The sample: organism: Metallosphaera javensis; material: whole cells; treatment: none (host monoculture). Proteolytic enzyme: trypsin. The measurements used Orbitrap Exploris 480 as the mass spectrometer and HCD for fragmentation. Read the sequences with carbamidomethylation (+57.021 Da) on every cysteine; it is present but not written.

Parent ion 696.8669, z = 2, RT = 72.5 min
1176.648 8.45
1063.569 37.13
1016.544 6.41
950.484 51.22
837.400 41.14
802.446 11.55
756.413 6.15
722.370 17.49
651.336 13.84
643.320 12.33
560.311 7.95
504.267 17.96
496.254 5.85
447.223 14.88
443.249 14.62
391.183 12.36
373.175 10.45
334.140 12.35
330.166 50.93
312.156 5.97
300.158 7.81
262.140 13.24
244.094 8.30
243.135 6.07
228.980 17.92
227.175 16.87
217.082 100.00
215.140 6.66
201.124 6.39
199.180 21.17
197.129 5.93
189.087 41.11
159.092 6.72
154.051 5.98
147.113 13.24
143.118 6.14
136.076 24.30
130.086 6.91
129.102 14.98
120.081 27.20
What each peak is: 217.082 b2+; 950.484 y8+; 330.166 b3+; 837.400 y7+; 189.087 a2+; 1063.569 y9+; 120.081 imm F; 199.180 IL-CO internal; 504.267 y4+; 722.370 y6+; 227.175 IL internal; 129.102 y1-H2O+; 447.223 IDAF internal; 443.249 b4+; 651.336 y5+; 147.113 y1+; 262.140 y2+; 391.183 y3+; 334.140 DAF internal; 373.175 y3-H2O+; 1176.648 y10+; 300.158 IDA internal; 130.086 y1-NH3+; 215.140 EI-CO internal; 243.135 EI internal; 312.156 b3-H2O+
Possible peptides:
1. SEILIDAFLEDK: secure, 99%
Modified residues: none; Formula: C63H101N13O22; Calculated mass: 1391.7184 Da; Precursor mass error: +0.6 ppm; Matched intensity: 82%; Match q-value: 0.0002; Observed mass: 1391.719 Da